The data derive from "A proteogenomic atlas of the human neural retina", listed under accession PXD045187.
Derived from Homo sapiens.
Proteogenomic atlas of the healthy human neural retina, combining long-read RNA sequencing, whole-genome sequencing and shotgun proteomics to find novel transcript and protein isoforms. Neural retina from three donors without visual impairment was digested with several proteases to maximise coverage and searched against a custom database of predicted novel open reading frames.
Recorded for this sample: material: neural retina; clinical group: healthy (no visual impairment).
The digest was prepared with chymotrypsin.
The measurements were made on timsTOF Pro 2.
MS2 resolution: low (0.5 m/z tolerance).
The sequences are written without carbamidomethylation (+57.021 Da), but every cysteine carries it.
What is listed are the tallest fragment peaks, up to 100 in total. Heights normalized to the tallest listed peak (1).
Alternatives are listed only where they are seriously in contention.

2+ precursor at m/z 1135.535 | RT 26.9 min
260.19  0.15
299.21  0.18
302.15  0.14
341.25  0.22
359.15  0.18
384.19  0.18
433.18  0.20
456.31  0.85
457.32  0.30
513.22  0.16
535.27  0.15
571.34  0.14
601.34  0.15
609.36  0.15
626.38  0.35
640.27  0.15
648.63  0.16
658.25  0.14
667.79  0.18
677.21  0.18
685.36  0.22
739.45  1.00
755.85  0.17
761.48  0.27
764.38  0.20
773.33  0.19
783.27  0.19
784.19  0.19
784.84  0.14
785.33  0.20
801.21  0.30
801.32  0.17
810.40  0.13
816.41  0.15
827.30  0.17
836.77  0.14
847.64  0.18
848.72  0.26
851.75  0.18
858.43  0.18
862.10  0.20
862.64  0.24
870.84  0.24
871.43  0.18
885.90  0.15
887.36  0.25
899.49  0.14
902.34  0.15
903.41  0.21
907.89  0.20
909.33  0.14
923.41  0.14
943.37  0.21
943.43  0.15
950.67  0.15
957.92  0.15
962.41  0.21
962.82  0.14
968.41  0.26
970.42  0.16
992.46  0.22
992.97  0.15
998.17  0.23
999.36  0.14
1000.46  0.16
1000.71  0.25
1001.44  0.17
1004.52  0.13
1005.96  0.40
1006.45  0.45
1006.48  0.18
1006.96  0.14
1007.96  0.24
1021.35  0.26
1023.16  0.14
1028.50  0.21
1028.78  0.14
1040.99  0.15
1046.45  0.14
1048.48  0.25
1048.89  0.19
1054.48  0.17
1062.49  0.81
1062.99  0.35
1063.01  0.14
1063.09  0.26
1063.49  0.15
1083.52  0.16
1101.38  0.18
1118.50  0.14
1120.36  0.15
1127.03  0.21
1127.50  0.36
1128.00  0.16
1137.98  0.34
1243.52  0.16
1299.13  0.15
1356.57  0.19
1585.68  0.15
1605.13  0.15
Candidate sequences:
1. RNIELICQENEGENDPVLQ (prob. 99%)
Modified residues: only the fixed ones; Molecular formula: C93H152N28O36S; Monoisotopic mass: 2269.0645 Da; Intensity explained: 30%; Bonds covered: 14 of 18; Peptide ends: one end was not made by the enzyme; Stretches of unproven order: R1-I3, E9-N10, G12-E13
Explained peaks:
260.19,y2+ +LQ
359.15,y3+ +V
456.31,y4+ +P
571.34,y5+ +D
685.36,y6+ +N
871.43,y8+ +GE
1000.46,y9+ +E
1243.52,y11+ +EN
384.19,b3+ +RNI
513.22,b4+ +E
626.38,b5+ +L
739.45,b6+ +I
899.49,b7+ +C
1585.68,b13+
1006.45,b17++
1062.49,b18++ +L
341.25,y3-H2O+
609.36,b5-NH3+
1127.50,parent-NH3++
457.32,y4+ isotope